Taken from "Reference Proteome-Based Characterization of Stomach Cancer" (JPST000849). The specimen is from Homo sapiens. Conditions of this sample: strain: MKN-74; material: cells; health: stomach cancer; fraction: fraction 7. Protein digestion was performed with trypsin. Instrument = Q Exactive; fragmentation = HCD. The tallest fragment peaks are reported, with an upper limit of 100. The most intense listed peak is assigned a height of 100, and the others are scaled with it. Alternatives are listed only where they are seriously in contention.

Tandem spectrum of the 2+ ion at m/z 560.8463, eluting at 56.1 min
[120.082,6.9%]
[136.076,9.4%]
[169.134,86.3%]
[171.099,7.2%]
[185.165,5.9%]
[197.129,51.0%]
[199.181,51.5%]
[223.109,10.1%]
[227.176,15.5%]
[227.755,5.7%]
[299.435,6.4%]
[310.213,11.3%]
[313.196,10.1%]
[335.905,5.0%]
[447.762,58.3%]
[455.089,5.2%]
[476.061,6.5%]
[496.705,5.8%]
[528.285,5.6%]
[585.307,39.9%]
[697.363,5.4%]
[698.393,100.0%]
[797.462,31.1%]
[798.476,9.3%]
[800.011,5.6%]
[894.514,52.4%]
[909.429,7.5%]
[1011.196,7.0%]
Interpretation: ILPVLGSQTGK(+8)
Confidence: confident, 99%
Modifications: a heavy SILAC label on K11; Chemical formula: C44[13C]6H89N11[15N]2O15; Monoisotopic mass: 1119.6743 Da; Mass error: +3.3 ppm; Share of listed intensity explained: 82%; Bond coverage: 6 of 10; From protein: Dual specificity protein phosphatase 12 (DUSP12, Q9UNI6); Protein's organism: Homo sapiens; Observed mass: 1119.678 Da; Order taken from the database: S7-Q8, T9-K11
Labelled peaks:
m/z 169.134: int PV-28
m/z 197.129: int PV
m/z 199.181: a2
m/z 227.176: b2
m/z 310.213: int LPV
m/z 313.196: y3
m/z 447.762: y9(2+)
m/z 528.285: y5
m/z 585.307: y6
m/z 698.393: y7
m/z 797.462: y8
m/z 894.514: y9